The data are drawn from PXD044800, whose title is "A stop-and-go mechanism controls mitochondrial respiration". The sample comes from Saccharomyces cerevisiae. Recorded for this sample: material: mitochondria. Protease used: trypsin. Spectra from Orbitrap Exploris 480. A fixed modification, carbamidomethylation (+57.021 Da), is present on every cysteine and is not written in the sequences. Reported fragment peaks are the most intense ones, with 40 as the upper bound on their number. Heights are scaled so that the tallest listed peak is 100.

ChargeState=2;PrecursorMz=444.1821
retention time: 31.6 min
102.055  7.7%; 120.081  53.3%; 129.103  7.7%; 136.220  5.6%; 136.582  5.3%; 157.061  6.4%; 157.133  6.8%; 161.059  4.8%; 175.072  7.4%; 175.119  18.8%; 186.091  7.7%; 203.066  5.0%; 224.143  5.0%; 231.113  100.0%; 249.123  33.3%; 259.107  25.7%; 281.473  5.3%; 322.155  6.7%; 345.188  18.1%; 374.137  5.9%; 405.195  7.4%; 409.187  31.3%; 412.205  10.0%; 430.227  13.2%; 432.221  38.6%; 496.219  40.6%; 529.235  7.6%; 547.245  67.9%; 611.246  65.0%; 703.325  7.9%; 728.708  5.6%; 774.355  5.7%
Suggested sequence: EFDSSM[Oxidation]R
Probability correct: 99%
Alternative assignments: none found
Modifications: oxidation on M6; Elemental formula: C35H54N10O15S; Calculated monoisotopic mass: 886.3491 Da; Precursor mass error: +0.6 ppm; Intensity explained: 68%; Backbone bonds with an ion: 5 of 6; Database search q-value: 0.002; Organism: Saccharomyces cerevisiae; Order taken from the database: E1-F2
Matched peaks:
102.055,a1+
120.081,imm(F)
157.061,int(SS-H2O)
175.072,int(SS)
175.119,y1+
203.066,int(DS)
249.123,a2+
259.107,b2-H2O+
322.155,y2+
345.188,y3-CH4SO+
374.137,b3-H2O+
409.187,y3+
432.221,y4-CH4SO+
496.219,y4+
547.245,y5-CH4SO+
611.246,y5+